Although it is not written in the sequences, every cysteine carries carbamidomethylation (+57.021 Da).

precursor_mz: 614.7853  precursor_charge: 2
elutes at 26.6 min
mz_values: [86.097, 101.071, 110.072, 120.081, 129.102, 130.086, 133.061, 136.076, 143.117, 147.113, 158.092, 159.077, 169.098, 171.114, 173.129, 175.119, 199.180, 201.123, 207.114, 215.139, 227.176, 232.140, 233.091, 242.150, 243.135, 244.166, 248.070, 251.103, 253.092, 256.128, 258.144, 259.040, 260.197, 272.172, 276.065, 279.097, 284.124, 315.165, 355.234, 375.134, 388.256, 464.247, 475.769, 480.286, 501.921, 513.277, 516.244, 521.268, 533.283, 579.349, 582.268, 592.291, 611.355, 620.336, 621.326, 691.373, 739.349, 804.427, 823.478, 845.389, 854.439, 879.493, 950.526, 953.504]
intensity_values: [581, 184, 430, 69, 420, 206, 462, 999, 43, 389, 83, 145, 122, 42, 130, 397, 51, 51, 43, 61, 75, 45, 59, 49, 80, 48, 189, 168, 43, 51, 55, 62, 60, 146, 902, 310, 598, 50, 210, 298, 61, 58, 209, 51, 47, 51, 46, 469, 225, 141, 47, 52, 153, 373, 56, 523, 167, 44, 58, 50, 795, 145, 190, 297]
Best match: DCVYAVGTTSR - 99%
Molecular formula: C50H81N15O19S
Precursor mass error: +0.5 ppm
Share of listed intensity explained: 45%
Backbone bonds with an ion: 7 of 10
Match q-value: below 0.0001
Species: Myxococcus xanthus
Neutral mass: 1227.556 Da
Identified fragments: 175.119 (y1), 464.247 (y4), 521.268 (y5), 620.336 (y6), 691.373 (y7), 854.439 (y8), 953.504 (y9), 276.065 (b2), 375.134 (b3), 158.092 (y1-NH3), 248.070 (a2), 143.117 (AV-CO internal), 159.077 (GT internal), 171.114 (AV internal), 258.144 (VGT internal), 136.076 (imm(Y))

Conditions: The sample was obtained from Myxococcus xanthus DK 1622. The sample: strain: DK1622 derivative. The sample was digested using trypsin. The experiment used Q Exactive as its mass spectrometer.